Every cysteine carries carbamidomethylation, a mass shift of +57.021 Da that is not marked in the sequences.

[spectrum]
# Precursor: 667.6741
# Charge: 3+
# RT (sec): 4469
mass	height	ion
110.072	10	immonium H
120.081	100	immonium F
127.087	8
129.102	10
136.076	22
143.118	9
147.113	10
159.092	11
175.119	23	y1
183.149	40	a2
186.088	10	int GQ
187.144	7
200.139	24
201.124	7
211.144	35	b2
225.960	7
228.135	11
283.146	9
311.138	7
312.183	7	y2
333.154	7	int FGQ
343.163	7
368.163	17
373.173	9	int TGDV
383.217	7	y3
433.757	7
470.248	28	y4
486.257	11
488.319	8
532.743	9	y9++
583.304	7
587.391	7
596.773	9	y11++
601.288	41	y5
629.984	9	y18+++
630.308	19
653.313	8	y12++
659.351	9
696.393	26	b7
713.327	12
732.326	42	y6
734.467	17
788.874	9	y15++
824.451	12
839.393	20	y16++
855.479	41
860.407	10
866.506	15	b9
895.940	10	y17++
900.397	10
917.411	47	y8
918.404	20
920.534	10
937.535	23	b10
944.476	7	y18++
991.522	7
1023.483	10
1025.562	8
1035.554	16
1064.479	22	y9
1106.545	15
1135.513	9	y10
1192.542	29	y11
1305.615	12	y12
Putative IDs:
1) LPITGDVIGAFGQMMSAHR | 99%
Modified residues: none
Molecular formula: C87H141N25O25S2
Monoisotopic mass: 1999.9972 Da
Error: +1.6 ppm
Cleavages seen: 15 of 18
Residues the ladder does not order: G5-V7, G12-Q13

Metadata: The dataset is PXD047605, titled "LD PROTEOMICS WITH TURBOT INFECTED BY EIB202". The material is from Scophthalmus maximus. Liver homogenised in sucrose buffer, lipid droplets purified by ultracentrifugation and washing, proteins extracted; 4D label-free LC-MS/MS on Q Exactive HF. Sample conditions: material: liver lipid droplets; time: 48 hours post-injection; treatment: PBS injection (control). The enzyme used for digestion was trypsin. The fragmentation method was HCD, and the measurements were made on Q Exactive HF.